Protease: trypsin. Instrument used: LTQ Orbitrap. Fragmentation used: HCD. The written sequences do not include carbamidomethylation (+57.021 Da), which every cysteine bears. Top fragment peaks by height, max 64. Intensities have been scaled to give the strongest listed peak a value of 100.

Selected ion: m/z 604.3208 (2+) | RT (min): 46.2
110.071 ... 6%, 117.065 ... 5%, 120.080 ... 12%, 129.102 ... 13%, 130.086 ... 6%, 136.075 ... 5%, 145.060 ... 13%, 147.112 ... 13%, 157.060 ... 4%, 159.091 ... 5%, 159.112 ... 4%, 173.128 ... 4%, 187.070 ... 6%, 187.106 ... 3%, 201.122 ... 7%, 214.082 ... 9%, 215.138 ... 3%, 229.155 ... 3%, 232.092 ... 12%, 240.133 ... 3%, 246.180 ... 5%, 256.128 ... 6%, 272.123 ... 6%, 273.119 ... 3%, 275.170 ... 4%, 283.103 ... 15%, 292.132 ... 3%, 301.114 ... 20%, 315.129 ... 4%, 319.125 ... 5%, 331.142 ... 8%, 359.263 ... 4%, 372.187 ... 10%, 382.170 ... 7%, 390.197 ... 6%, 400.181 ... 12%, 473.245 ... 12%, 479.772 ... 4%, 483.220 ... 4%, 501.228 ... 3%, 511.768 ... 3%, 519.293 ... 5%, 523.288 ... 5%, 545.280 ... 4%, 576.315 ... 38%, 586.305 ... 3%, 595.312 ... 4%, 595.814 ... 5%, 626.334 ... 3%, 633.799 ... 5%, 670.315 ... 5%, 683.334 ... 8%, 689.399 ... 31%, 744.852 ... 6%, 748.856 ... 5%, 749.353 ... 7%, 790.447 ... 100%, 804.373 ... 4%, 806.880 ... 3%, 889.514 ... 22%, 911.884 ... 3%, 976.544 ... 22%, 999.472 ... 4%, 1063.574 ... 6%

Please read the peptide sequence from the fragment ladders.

With a charge of 2+, the precursor at m/z 604.3208 amounts to 1206.627 Da as a neutral molecule.

The y series goes from the C-terminus, and its starting value is water plus a proton (19.018):
y1 147.112: +128.094 = K
y2 246.180: +99.068 = V
y3 359.263: +113.083 = L/I
y4 519.293: +160.030 = C(+57.02)
y5 576.315: +57.022 = G
y6 689.399: +113.084 = L/I
y7 790.447: +101.048 = T
y8 889.514: +99.067 = V
y9 976.544: +87.030 = S
y10 1063.574: +87.030 = S
End of the y ladder to MH+: 144.06 = a gap consistent with G + S

Beginning at a proton (1.007), read the b ions from the N-terminus:
b2 145.060: +144.053 = a gap consistent with G + S
b3 232.092: +87.032 = S
b4 319.125: +87.033 = S

Together the steps give (144.053 Da)SSVTLGCLVK, with each open stretch written as its mass. Any L could be I.

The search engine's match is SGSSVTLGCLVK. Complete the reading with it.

The gap of 144.053 is SG, calculated 144.053.
Total: 1206.628 Da calculated, 1206.627 Da from the precursor.

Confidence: 99%
Annotated peaks: a2 (117.065), y1-H2O (129.102), y1-NH3 (130.086), b2 (145.060), y1 (147.112), internal SV-CO (159.112), internal VT-CO (173.128), internal SV (187.106), internal VT (201.122), b3-H2O (214.082), internal TL (215.138), y2-NH3 (229.155), b3 (232.092), y2 (246.180), b4-H2O (301.114), b4 (319.125), internal LGC (331.142), y3 (359.263), b5-H2O (400.181), y9-H2O++ (479.772), b6-H2O (501.228), y4 (519.293), y10-H2O++ (523.288), y5 (576.315), p-H2O++ (595.312), p-H2O++ isotope (595.814), y6 (689.399), y7 (790.447), y8 (889.514), y9 (976.544), y10 (1063.574)